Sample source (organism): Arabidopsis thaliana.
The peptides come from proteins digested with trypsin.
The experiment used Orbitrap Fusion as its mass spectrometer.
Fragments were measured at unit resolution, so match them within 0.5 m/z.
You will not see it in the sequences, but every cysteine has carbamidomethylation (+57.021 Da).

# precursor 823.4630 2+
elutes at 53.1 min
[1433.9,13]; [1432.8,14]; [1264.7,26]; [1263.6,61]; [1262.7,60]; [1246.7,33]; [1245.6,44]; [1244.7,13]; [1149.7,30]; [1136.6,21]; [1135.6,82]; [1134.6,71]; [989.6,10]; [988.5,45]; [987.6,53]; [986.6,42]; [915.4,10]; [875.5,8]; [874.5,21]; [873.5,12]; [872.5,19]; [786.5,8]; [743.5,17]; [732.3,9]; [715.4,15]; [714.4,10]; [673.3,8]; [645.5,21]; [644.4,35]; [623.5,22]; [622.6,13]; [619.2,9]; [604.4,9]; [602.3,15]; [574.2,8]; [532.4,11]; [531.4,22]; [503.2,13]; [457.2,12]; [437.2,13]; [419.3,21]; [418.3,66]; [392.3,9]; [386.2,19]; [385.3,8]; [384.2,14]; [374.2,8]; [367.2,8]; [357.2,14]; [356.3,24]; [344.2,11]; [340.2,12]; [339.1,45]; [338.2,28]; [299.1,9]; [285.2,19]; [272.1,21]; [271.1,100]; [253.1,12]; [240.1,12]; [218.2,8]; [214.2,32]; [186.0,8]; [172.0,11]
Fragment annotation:
ion	m/z
y(2)+ +AK	218.2
y(4)+ +SL	418.3
y(5)+ +I	531.4
y(6)+ +L	644.4
y(7)+ +V	743.5
y(8)+ +E	872.5
y(9)+ +D	987.6
y(10)+ +F	1134.6
y(11)+ +Q	1262.7
y(13)+ +GI	1432.8
b(2)+ +VN	214.2
b(3)+ +G	271.1
b(4)+ +I	384.2
y(11)-NH3+	1245.6
b(3)-H2O+	253.1
b(4)-NH3+	367.2
a(2)+	186.0
a(4)+	356.3
y(4)+ 13C	419.3
y(8)+ 13C	873.5
y(11)-NH3+ 13C	1246.7
y(13)+ 13C	1433.9
Likeliest peptide: VNGIQFDEVLISLAK
Assignment confidence: 99%
PTMs: none
Precursor error: +1.7 ppm
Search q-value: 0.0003
Precursor neutral mass: 1644.911 Da
Residues the ladder does not order: V1-N2, S12-L13, A14-K15